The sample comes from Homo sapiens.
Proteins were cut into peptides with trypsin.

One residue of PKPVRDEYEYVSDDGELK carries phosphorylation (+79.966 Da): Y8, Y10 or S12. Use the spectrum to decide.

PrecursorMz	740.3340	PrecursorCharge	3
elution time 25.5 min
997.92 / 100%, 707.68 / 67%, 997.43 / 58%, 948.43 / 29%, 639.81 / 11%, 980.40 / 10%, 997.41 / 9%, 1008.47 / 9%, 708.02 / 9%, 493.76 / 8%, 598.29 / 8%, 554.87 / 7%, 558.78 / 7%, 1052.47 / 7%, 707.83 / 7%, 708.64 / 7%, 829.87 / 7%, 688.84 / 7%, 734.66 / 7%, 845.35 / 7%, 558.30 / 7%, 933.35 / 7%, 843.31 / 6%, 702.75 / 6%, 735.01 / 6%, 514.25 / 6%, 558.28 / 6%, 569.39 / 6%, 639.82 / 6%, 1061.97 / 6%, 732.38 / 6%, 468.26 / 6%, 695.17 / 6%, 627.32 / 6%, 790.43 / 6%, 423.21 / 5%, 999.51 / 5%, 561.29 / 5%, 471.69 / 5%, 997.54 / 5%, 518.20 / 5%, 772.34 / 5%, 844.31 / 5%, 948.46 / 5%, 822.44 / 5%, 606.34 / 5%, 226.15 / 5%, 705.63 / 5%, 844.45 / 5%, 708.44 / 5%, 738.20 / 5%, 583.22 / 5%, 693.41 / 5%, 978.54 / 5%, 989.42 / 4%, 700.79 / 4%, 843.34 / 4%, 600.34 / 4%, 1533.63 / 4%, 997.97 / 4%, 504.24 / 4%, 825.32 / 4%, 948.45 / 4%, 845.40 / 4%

The residue carrying it is S12: PKPVRDEYEYVS(ph)DDGELK. S12, not Y10, is consistent with y8 2+ at 471.69, b11 2+ at 688.84 and y7 at 843.31. On the basis of y8 2+ at 471.69, b11 2+ at 688.84 and y7 at 843.31, the site that fits is S12, not Y8.

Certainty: near certain, 99%
Assigned peaks:
468.26: int(PVRD)
471.69: y8 2+
504.24: y9-H3PO4 2+
561.29: y5
688.84: b11 2+
693.41: b6
707.68: parent-H3PO4 3+
734.66: parent-NH3 3+
772.34: b12 2+
822.44: b7
825.32: y7-H2O
829.87: b13 2+
843.31: y7
948.43: y16-H3PO4 2+
980.40: b16 2+
997.43: y16 2+
997.92: y16 2+ M+1
1052.47: y17-H2O 2+